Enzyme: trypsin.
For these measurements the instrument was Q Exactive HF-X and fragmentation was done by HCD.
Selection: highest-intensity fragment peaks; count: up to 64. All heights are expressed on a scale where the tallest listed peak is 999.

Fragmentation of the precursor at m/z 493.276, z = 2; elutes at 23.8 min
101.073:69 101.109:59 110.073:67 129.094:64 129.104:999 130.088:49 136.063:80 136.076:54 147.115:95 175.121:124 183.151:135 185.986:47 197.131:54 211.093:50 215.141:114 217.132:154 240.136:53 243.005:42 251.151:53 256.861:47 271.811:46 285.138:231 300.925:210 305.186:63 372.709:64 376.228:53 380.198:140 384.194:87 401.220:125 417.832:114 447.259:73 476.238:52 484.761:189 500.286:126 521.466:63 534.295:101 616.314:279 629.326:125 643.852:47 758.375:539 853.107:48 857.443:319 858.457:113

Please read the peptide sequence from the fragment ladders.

The precursor has m/z 493.276 and charge 2+, which gives a neutral mass of 984.537 Da.

y ladder (C-terminus first), start = water + proton (19.018):
y1 175.121: +156.103 = R
y3 401.220: +226.099 = possibly E + P
y4 500.286: +99.066 = V
y5 629.326: +129.040 = E
y6 758.375: +129.049 = E
y7 857.443: +99.068 = V
Gap between the last y ion and the whole peptide (MH+): 128.10 = K

From these steps alone: KVEEV<gap 226.099>R.

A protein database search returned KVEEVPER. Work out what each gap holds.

226.099 = PE (calculated 226.095)
The peptide's calculated mass is 984.524 Da.

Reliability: 99%
Labelled peaks:
y1	175.121
y3	401.220
y4	500.286
y5	629.326
y6	758.375
y7	857.443
y3-17	384.194
a1	101.109
precursor-17^2	484.761